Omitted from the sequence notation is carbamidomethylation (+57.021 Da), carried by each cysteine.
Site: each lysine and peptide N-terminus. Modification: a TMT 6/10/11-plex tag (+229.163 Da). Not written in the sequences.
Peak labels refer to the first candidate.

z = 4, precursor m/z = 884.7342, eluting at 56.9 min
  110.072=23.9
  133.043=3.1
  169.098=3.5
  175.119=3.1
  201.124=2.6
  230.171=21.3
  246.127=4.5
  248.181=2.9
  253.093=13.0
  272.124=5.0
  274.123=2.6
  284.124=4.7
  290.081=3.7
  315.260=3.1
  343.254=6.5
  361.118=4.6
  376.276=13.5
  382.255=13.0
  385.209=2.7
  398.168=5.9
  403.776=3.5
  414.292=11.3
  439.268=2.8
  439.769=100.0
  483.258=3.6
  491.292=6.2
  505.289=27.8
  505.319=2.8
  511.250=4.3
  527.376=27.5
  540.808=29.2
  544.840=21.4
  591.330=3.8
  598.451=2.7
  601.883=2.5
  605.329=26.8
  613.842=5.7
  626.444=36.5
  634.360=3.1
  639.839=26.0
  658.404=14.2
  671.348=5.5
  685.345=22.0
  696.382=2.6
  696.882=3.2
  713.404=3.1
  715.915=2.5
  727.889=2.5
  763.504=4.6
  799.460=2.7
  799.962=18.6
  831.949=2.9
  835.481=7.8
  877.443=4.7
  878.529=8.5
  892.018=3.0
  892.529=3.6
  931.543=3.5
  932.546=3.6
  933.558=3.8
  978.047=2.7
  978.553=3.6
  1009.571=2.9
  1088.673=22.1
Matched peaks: y1 376.276, y2 505.319, y3 634.360, y5 1088.673, y5++ 544.840, y7++ 658.404, y7+++ 439.268, y8++ 715.915, y10++ 799.962, y11++ 835.481, y12++ 892.018, y14++ 978.047, b1 343.254, b2 414.292, b3 527.376, b4 626.444, b5 763.504, b5++ 382.255, b6 878.529, b6++ 439.769, b7 1009.571, b7++ 505.289, b8++ 540.808, b9++ 605.329, b10++ 685.345, b14++ 877.443, a1 315.260, a4 598.451, internal-AP 169.098, internal-CI-CO 246.127, internal-HD 253.093, internal-VGD 272.124, internal-CI 274.123, internal-PAD 284.124, internal-EC 290.081, internal-AEC 361.118, internal-IVGD 385.209, internal-PADN 398.168, internal-PADNI 511.250, internal-PKEE 713.404, immonium H 110.072, immonium C(cam) 133.043, tag ion 230.171, y14++ isotope 978.553
Likeliest peptide: LALVHDMAECIVGDIAPADNIPKEEK [firm, 99%]
Modifications: only the fixed ones
Monoisotopic mass: 3534.9035 Da
Error: +1.2 ppm
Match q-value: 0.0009
Source protein: 5'-deoxynucleotidase HDDC2 (Hddc2, Q3SXD3)
Protein's organism: Mus musculus
Neutral mass: 3534.908 Da
Stretches of unproven order: I11-V12, G13-D14, P17-A18, N20-I21, P22-K23

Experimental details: The sample was taken from Mus musculus. The enzyme used for digestion was trypsin. The fragmentation method was HCD, and the measurements were made on Q Exactive.